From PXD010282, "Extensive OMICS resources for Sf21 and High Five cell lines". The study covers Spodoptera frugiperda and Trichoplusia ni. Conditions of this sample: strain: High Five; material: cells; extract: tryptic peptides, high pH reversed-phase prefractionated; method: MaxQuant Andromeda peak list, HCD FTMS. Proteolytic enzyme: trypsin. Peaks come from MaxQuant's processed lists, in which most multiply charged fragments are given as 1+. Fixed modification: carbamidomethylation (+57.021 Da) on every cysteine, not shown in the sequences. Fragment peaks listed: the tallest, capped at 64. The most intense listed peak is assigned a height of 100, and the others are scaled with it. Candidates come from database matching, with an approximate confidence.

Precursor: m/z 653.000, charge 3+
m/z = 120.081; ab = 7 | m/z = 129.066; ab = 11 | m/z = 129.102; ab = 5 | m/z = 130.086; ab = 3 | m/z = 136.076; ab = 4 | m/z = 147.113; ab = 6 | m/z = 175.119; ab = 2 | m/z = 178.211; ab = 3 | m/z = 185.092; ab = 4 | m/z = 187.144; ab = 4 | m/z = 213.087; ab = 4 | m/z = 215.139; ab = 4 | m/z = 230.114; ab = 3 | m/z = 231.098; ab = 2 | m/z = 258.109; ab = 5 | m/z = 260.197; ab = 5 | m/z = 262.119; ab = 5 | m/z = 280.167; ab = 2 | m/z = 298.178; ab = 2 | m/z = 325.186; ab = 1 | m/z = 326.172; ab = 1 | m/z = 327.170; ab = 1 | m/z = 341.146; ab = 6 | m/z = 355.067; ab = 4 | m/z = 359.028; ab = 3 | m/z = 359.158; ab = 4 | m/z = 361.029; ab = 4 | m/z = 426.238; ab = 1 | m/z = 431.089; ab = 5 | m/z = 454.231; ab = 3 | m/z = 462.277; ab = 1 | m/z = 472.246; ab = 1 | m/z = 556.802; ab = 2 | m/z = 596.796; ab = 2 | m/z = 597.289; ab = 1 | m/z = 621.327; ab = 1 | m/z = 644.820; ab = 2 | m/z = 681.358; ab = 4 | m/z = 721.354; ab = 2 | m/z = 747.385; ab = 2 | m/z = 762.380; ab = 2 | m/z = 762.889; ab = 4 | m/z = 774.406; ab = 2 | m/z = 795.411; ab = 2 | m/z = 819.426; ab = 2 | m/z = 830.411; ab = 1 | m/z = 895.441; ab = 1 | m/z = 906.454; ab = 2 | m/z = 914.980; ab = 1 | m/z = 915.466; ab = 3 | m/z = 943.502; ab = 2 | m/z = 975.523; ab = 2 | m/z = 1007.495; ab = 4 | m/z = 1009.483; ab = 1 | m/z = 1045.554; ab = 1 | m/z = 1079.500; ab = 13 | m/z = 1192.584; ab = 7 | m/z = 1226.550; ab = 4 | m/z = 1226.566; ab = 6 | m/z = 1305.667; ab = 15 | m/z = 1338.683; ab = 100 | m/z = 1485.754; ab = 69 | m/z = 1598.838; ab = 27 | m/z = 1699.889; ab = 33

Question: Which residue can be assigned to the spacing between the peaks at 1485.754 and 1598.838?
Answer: Between the peaks lies a gap of 113.084, matching leucine or isoleucine (L/I), for which the residue mass is 113.084.

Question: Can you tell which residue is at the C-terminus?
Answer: Lysine, written K.

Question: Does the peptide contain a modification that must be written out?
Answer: None.

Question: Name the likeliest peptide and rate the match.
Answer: GAETLFPEHVREEMALK (high)

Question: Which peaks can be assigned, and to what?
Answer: 147.113 [y1]; 260.197 [y2]; 462.277 [y4]; 975.523 [y8]; 556.802 [y9++]; 621.327 [y10++]; 1338.683 [y11]; 1485.754 [y12]; 1598.838 [y13]; 1699.889 [y14]; 914.980 [y15++]; 129.066 [b2]; 258.109 [b3]; 359.158 [b4]; 472.246 [b5]; 129.102 [y1-H2O]; 130.086 [y1-NH3]; 906.454 [y15-NH3++]; 341.146 [b4-H2O]; 454.231 [b5-H2O]; 230.114 [a3]; 187.144 [int TL-CO]; 213.087 [int ET-H2O]; 215.139 [int TL]; 231.098 [int ET]; 120.081 [imm F]